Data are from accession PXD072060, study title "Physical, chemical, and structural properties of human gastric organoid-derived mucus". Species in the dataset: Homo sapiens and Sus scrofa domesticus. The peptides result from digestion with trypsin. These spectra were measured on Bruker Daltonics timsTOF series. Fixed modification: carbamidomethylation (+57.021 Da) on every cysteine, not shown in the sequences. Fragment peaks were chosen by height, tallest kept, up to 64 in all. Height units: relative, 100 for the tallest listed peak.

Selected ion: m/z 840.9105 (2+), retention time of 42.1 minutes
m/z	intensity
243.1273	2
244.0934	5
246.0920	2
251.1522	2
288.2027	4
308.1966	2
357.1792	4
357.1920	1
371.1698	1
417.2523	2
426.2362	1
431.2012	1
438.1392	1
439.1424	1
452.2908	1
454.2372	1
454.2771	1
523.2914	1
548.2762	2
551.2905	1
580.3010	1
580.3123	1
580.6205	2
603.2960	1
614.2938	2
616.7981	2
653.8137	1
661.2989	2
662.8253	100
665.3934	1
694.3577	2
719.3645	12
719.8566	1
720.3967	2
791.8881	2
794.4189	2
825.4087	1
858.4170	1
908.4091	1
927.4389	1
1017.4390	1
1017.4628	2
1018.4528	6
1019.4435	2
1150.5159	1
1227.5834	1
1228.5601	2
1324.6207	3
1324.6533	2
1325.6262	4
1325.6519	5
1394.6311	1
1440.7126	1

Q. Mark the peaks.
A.
288.2027  y2+
417.2523  y3+
580.3123  y4+
694.3577  y5+
1017.4390  y7+
1227.5834  y9+
614.2938  y9++
1324.6207  y10+
662.8253  y10++
719.3645  y11++
244.0934  b2+
357.1792  b3+
454.2372  b4+
551.2905  b5+
653.8137  y10-H2O++
426.2362  a4+
523.2914  a5+
308.1966  LPP internal
1325.6262  y10+ isotope

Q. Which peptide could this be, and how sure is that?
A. DQLPPICYNYEIR - very high, 99%

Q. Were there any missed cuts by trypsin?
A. The peptide contains none.

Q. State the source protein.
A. Mucin 5AC, oligomeric mucus/gel-forming (MUC5AC, A0A8W4FM62, Sus scrofa), residues 1806 to 1818; number of other genes with the same peptide: 9.

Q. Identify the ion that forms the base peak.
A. m/z 662.8253 represents y10++, namely the last 10 residues (PPICYNYEIR), charge 2+.

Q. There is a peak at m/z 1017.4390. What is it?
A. That peak, m/z 1017.4390, is y7+: the last 7 residues (CYNYEIR), charge 1+.